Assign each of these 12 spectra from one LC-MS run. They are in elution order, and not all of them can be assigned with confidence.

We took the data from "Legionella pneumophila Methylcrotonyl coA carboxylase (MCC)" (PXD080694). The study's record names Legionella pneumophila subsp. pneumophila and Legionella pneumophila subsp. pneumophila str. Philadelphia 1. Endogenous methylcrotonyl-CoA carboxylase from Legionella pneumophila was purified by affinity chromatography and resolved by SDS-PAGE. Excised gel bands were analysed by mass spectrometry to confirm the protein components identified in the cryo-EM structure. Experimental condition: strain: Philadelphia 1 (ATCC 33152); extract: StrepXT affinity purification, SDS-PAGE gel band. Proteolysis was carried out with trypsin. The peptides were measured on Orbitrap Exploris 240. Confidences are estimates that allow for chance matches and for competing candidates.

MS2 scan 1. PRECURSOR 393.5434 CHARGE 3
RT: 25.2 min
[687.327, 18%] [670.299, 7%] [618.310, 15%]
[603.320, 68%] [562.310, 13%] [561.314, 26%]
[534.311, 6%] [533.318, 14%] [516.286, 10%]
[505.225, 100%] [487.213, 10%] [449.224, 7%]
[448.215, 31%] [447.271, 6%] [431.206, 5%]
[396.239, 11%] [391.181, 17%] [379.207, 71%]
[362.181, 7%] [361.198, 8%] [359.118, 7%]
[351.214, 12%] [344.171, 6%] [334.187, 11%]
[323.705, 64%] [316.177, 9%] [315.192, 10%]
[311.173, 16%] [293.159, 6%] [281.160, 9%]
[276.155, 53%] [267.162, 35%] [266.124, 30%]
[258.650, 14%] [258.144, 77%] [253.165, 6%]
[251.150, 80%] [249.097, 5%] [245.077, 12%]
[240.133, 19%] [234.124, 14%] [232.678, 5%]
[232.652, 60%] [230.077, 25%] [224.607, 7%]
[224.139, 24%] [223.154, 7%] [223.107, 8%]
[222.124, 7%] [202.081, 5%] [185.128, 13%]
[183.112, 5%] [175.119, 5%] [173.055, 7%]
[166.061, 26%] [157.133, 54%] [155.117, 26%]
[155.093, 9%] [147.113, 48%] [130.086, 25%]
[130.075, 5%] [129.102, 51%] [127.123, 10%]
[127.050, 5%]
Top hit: IHQIS[Dehydrated]LGGDEK
Assignment confidence: 0.90
Fragment assignments:
y1-H2O: 129.10
y1-NH3: 130.09
y1: 147.11
internal-IS[Dehydrated]-CO: 155.12
internal-GD: 173.06
internal-IS[Dehydrated]: 183.11
internal-S[Dehydrated]LG-H2O: 222.12
a2: 223.15
y4^2: 224.61
internal-GGD: 230.08
internal-S[Dehydrated]LG: 240.13
internal-DE: 245.08
b2: 251.15
y2-H2O: 258.14
internal-HQ: 266.12
y2: 276.16
b5^2: 281.16
internal-QIS[Dehydrated]-H2O: 293.16
internal-QIS[Dehydrated]: 311.17
y7^2: 344.17
a3: 351.21
internal-GGDE: 359.12
b3-H2O: 361.20
b3-NH3: 362.18
b3: 379.21
y3: 391.18
y5-H2O: 487.21
y5: 505.23
a5: 533.32
b5: 561.31
y6: 618.31
y7-NH3: 670.30
y7: 687.33

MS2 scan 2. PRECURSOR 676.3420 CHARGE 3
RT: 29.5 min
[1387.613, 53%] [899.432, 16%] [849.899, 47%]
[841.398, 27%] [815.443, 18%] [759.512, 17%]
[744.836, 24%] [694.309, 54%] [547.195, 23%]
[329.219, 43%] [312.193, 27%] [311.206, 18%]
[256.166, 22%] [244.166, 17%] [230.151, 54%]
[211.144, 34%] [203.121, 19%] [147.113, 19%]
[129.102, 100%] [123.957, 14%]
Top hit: TKVPLTPGYHGVEQS[Formyl]EEK
Assignment confidence: 0.35
Fragment assignments:
y1-H2O: 129.10
y1: 147.11
internal-PL: 211.14
b2: 230.15
b3-H2O: 311.21
b3-NH3: 312.19
b3: 329.22
y12^2: 694.31
y13^2: 744.84
y15-NH3^2: 841.40
y15^2: 849.90
y16^2: 899.43
y12: 1387.61

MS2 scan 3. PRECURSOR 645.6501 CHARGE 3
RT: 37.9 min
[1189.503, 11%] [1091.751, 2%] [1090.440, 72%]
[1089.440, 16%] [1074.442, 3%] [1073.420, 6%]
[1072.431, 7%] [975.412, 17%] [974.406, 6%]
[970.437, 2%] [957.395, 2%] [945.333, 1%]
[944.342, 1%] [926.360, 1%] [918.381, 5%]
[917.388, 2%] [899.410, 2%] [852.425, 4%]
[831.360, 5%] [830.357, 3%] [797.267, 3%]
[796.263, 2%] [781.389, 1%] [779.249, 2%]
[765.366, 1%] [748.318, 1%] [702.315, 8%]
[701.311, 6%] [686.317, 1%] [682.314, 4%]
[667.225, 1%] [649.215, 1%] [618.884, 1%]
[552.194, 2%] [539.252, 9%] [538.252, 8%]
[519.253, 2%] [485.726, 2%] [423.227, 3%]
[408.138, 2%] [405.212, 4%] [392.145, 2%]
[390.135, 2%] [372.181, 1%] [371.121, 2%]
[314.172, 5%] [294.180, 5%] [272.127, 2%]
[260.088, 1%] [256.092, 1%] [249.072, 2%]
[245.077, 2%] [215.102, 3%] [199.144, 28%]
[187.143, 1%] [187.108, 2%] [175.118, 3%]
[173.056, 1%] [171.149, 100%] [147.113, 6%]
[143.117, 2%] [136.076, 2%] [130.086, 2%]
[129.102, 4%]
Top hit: [Carbamidomethyl]-TAHSM[Oxidation]GIQAIAVYSAADR
Assignment confidence: 0.20
Alternative assignments: TAH[Carbamidomethyl]SM[Oxidation]GIQAIAVYSAADR (0.15)
Fragment assignments under the best match:
Y immonium: 136.08
y1: 175.12
b9^2: 485.73
y5: 519.25
y6: 682.31
y7: 781.39
y8: 852.43
b8: 899.41
b9: 970.44

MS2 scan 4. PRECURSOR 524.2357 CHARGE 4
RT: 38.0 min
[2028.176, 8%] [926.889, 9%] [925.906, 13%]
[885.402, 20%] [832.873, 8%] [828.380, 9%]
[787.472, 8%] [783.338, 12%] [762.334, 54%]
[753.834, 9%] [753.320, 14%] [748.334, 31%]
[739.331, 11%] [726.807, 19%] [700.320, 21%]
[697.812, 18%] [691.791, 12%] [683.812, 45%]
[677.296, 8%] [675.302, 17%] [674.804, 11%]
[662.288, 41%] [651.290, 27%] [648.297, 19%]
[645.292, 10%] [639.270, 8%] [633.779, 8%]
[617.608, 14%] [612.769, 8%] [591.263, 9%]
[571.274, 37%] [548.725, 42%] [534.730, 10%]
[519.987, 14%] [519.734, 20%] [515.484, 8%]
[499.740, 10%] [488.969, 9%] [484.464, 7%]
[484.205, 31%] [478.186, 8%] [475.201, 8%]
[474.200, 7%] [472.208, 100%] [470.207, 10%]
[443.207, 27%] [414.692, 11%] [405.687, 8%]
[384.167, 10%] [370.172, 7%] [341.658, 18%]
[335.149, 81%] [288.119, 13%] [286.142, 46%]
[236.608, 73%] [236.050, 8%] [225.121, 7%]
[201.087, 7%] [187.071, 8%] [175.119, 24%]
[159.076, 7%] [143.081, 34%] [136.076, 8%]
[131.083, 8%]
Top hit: AATGEVISAEELGGAEVHC[Carbamidomethyl]R with a calcium ion in place of two protons (+37.947 Da) (unlocalised)
Assignment confidence: 0.90
Fragment assignments:
internal-TG-CO: 131.08
b2: 143.08
internal-TG: 159.08
y1: 175.12
internal-GE: 187.07
internal-AE: 201.09
y3^2: 236.61
y4^2: 286.14
internal-TGE: 288.12
y2: 335.15
y5-H2O^2: 341.66
y7-H2O^2: 405.69
y7^2: 414.69
y8^2: 443.21
y3: 472.21
y9^2: 499.74
p-H2O^4: 519.73
p-NH3^4: 519.99
y4: 571.27
y17^3: 617.61
y18^3: 651.29
y5: 700.32
y13^2: 726.81
y14^2: 783.34
y7: 828.38
y15^2: 832.87
y8: 885.40
y17^2: 925.91

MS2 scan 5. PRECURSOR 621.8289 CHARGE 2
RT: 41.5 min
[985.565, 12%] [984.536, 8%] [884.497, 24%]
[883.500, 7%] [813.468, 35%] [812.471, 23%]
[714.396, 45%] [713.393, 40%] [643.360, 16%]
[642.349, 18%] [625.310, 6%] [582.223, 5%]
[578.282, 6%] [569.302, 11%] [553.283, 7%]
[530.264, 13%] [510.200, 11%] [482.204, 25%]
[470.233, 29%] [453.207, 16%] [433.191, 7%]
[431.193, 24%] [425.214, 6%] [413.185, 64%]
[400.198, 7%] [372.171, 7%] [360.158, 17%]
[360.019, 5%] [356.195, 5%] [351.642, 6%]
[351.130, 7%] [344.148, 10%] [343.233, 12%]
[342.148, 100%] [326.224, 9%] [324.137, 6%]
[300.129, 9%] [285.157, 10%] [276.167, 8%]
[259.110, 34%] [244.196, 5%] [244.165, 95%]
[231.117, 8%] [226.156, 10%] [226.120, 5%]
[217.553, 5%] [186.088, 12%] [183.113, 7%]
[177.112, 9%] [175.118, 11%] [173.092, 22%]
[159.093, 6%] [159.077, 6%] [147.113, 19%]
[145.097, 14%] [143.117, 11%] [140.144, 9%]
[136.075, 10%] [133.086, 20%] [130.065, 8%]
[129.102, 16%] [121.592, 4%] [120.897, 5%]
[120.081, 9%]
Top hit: [Formyl]-MVTAVANANVPK
Assignment confidence: 0.90
Fragment assignments:
y1-H2O: 129.10
internal-TA-CO: 145.10
y1: 147.11
internal-TA: 173.09
internal-AN: 186.09
y2-H2O: 226.16
a2: 231.12
y2: 244.17
b2: 259.11
internal-VAN: 285.16
internal-NAN: 300.13
b3-H2O: 342.15
y3: 343.23
internal-AVAN: 356.20
b3: 360.16
b4-H2O: 413.19
b4: 431.19
b5: 530.26
y6: 642.35
y7: 713.39
y8: 812.47
y9: 883.50
y10: 984.54

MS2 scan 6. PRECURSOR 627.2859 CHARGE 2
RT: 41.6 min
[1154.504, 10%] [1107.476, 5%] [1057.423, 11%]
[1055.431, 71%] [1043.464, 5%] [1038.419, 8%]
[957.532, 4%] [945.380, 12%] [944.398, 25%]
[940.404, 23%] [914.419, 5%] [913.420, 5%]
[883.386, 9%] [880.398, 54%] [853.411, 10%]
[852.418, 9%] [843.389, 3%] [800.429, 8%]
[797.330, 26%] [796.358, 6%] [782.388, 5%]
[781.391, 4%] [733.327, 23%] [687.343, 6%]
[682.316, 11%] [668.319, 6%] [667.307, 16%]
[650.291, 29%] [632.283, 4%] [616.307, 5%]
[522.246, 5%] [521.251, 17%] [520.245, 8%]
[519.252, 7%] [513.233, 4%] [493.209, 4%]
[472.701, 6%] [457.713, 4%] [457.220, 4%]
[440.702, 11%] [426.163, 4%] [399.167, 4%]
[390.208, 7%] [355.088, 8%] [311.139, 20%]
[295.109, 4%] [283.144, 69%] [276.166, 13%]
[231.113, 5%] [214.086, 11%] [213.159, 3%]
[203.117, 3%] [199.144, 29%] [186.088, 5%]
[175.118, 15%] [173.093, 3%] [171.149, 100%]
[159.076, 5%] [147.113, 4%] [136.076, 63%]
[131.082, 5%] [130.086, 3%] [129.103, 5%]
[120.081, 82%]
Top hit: VVDGSEFD[Dehydrated]EFK
Assignment confidence: 0.55
Alternative assignments: VVDGSEFDE[Dehydrated]FK (0.20)
Fragment assignments under the best match:
F immonium: 120.08
y1-H2O: 129.10
y1-NH3: 130.09
y1: 147.11
a2: 171.15
b2: 199.14
y4: 520.25
y5-NH3: 650.29
y5: 667.31
y6: 796.36
y7: 883.39
y8: 940.40
y9-NH3: 1038.42
y9: 1055.43
b10: 1107.48
y10: 1154.50

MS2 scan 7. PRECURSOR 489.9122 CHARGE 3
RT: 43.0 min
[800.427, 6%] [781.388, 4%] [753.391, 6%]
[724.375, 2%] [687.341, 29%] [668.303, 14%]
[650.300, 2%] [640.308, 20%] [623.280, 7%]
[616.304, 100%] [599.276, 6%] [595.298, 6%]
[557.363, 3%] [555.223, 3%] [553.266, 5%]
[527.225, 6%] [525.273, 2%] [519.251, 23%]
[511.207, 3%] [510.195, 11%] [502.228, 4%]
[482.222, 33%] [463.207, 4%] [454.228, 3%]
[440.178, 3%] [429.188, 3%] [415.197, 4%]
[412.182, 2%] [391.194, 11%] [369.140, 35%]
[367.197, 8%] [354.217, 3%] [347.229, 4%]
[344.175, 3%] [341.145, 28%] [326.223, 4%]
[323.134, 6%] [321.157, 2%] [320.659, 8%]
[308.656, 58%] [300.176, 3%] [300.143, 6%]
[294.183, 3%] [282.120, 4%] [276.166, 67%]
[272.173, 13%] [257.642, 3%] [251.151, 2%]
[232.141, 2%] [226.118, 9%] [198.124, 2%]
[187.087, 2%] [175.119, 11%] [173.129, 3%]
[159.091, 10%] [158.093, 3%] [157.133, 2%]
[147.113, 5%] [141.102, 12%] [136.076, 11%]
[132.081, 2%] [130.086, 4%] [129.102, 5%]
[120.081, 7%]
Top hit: LWDD[Dehydrated]GVIAPQDTR
Assignment confidence: 0.75
Alternative assignments: LWD[Dehydrated]DGVIAPQDTR (0.10)
Fragment assignments under the best match:
y1-NH3: 158.09
W immonium: 159.09
y1: 175.12
internal-PQ-CO: 198.12
internal-PQ: 226.12
a2: 272.17
y2: 276.17
y5-NH3^2: 300.14
y5^2: 308.66
internal-PQD: 341.15
y6^2: 344.18
internal-D[Dehydrated]GVI: 367.20
internal-DD[Dehydrated]GV: 369.14
y3: 391.19
internal-APQD: 412.18
b3: 415.20
y4-NH3: 502.23
y4: 519.25
y5-NH3: 599.28
y5: 616.30
a6: 640.31
b6: 668.30
y6: 687.34
a7: 753.39
b7: 781.39
y7: 800.43

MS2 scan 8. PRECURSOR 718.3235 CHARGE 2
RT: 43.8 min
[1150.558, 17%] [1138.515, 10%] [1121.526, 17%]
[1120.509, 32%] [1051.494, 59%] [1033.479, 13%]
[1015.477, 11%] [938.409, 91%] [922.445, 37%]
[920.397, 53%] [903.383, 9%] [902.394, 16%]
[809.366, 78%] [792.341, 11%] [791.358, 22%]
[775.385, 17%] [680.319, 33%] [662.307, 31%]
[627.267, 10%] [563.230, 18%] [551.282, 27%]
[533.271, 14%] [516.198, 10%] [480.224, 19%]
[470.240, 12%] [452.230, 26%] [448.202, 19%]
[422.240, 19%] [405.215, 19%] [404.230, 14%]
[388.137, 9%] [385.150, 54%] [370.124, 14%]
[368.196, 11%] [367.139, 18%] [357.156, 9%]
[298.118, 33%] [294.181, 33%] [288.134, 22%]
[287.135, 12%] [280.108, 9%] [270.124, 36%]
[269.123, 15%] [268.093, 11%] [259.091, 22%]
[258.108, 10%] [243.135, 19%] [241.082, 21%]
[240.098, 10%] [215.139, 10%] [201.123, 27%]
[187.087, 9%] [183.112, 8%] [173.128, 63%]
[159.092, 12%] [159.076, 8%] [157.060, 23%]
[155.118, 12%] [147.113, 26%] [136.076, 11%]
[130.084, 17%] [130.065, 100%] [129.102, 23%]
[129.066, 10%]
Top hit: E[Dehydrated]WSLEEEEQFK
Assignment confidence: 0.80
Alternative assignments: EWS[Dehydrated]LEEEEQFK (0.05)
Fragment assignments under the best match:
y1-H2O: 129.10
y1-NH3: 130.08
y1: 147.11
W immonium: 159.09
internal-SL-CO: 173.13
internal-SL-H2O: 183.11
internal-SL: 201.12
internal-LE-CO: 215.14
internal-EQ-H2O: 240.10
internal-EE-H2O: 241.08
internal-LE: 243.14
internal-EQ: 258.11
internal-EE: 259.09
a2: 270.12
b2-H2O: 280.11
y2: 294.18
b2: 298.12
a3: 357.16
b3-H2O: 367.14
internal-EEE-H2O: 370.12
b3: 385.15
internal-EEE: 388.14
y3-H2O: 404.23
y3-NH3: 405.22
y3: 422.24
b4-H2O: 480.22
y4-H2O: 533.27
y4: 551.28
y5-H2O: 662.31
y5: 680.32
y6-H2O: 791.36
y6-NH3: 792.34
y6: 809.37
y7-H2O: 920.40
y7: 938.41
y8-H2O: 1033.48
y8: 1051.49
y9-H2O: 1120.51
y9: 1138.52

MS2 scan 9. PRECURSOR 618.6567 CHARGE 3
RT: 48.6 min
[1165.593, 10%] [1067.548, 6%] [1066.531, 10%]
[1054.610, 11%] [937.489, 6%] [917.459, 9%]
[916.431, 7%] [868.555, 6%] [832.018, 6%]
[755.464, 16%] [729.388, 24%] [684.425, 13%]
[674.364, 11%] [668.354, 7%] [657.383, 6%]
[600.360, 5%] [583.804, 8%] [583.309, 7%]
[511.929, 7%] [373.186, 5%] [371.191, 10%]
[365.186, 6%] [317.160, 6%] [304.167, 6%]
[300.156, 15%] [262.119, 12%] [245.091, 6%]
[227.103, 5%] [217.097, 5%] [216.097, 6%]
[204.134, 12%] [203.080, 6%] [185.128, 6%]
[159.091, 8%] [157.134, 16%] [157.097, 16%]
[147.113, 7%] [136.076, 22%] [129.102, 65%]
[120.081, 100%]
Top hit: GVFNTGLVEAHPE[Carbamidomethyl]WLK
Assignment confidence: 0.65
Fragment assignments:
F immonium: 120.08
a2: 129.10
y1: 147.11
b2: 157.10
W immonium: 159.09
internal-NT: 216.10
internal-FN: 262.12
internal-VEA: 300.16
b3: 304.17
y9^2: 583.31
y11^2: 668.35
y5: 729.39
b9: 917.46
y7: 937.49
y8: 1066.53
y9: 1165.59

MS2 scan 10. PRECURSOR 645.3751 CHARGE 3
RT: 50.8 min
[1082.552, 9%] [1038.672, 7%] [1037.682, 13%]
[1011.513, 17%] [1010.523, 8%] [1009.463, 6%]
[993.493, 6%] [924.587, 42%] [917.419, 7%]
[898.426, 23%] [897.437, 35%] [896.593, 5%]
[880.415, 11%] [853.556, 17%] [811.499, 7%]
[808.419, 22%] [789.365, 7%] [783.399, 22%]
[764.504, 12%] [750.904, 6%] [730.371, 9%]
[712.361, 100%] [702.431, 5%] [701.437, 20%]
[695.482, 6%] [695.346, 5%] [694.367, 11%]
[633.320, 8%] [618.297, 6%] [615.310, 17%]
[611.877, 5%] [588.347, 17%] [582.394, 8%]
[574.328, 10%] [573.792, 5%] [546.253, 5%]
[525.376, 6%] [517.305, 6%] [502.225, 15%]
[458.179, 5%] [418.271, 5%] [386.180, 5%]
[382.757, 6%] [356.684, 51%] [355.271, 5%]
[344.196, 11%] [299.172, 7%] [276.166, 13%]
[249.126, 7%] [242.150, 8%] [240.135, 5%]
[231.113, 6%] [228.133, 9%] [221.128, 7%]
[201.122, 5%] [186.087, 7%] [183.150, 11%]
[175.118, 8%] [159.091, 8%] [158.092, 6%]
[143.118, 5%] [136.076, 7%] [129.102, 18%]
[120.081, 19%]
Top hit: KILGLGLSAALNAPIED[Dehydrated]TR
Assignment confidence: 0.65
Alternative assignments: KILGLGLSAALNAPIE[Dehydrated]DTR (0.25)
Fragment assignments under the best match:
y1-NH3: 158.09
y1: 175.12
internal-NA: 186.09
internal-LS: 201.12
internal-LN: 228.13
y2: 276.17
internal-ALN: 299.17
b3: 355.27
y6^2: 356.68
b8-H2O^2: 382.76
b9-H2O^2: 418.27
y4: 502.23
b5: 525.38
b6: 582.39
b13^2: 611.88
y5: 615.31
b7: 695.48
y6: 712.36
b8-H2O: 764.50
y7: 783.40
b9: 853.56
y8-NH3: 880.42
a10: 896.59
y8: 897.44
b10: 924.59
y9-NH3: 993.49
y9: 1010.52
b11: 1037.68

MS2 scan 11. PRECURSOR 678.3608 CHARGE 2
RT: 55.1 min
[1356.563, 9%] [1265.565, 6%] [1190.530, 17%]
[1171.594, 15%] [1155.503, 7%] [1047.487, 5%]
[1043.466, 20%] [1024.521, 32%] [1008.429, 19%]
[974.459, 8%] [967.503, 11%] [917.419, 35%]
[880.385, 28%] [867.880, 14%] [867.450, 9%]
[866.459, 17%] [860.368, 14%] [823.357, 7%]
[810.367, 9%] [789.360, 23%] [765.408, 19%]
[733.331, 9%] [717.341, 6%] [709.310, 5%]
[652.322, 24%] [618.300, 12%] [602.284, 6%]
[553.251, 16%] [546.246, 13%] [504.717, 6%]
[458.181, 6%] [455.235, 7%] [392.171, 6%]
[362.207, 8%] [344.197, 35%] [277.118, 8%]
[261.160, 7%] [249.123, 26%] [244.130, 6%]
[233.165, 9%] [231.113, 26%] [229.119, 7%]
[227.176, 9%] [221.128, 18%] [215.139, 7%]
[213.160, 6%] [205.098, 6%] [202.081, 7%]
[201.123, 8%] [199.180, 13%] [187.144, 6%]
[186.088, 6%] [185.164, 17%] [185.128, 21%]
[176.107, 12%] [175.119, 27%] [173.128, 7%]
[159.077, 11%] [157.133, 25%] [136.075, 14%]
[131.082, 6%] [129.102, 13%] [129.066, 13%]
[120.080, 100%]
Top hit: ALFGTTLVCGFAR
Assignment confidence: 0.99
Fragment assignments:
F immonium: 120.08
a2: 157.13
y1: 175.12
b2: 185.13
y5: 553.25
y6: 652.32
y7: 765.41
y8: 866.46
y9: 967.50
y10: 1024.52
y11: 1171.59

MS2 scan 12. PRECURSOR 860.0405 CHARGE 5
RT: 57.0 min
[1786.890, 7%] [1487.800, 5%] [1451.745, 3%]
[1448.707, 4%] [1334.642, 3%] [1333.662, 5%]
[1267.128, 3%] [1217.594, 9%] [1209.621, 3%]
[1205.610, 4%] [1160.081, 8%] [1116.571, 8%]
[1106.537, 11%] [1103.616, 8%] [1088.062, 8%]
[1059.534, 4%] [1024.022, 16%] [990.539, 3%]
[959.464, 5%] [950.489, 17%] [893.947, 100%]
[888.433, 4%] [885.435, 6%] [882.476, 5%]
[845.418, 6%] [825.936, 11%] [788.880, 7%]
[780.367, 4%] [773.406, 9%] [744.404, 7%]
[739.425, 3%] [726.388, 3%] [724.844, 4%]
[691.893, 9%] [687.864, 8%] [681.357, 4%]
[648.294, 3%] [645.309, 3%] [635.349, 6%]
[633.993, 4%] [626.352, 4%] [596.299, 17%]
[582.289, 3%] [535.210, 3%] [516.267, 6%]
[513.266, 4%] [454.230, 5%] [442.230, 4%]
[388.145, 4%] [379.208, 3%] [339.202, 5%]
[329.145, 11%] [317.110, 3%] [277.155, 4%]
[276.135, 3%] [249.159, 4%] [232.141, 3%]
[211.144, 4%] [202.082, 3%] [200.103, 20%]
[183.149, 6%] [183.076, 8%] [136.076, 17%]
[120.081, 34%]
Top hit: AQEIALINHLPC[Propionamide]IYLVDSGGAFLPLQDQVFADKEHFGR
Assignment confidence: 0.75
Fragment assignments:
F immonium: 120.08
Y immonium: 136.08
b2-NH3: 183.08
internal-LP-CO: 183.15
b2: 200.10
internal-SGG: 202.08
internal-LP: 211.14
y2: 232.14
internal-IY-CO: 249.16
internal-GAF: 276.14
internal-IY: 277.16
internal-DSGG: 317.11
b3: 329.15
internal-PLQ: 339.20
y3: 379.21
b4: 442.23
internal-PLQD: 454.23
b5: 513.27
y4: 516.27
internal-PLQDQ: 582.29
y15^3: 596.30
b6: 626.35
y16^3: 633.99
y5: 645.31
internal-PLQDQV: 681.36
b12^2: 687.86
y12^2: 724.84
b7: 739.43
b13^2: 744.40
y6: 773.41
y13-NH3^2: 780.37
y13^2: 788.88
b14^2: 825.94
y14^2: 845.42
b15^2: 882.48
y15-NH3^2: 885.44
y7: 888.43
y15^2: 893.95
y16^2: 950.49
y8: 959.46
b9: 990.54
y17^2: 1024.02
y18^2: 1059.53
y19^2: 1088.06
b10: 1103.62
y9: 1106.54
y20^2: 1116.57
y21^2: 1160.08
y10: 1205.61
y22^2: 1217.59
y23^2: 1267.13
y11: 1333.66
y12: 1448.71
b13: 1487.80
y15: 1786.89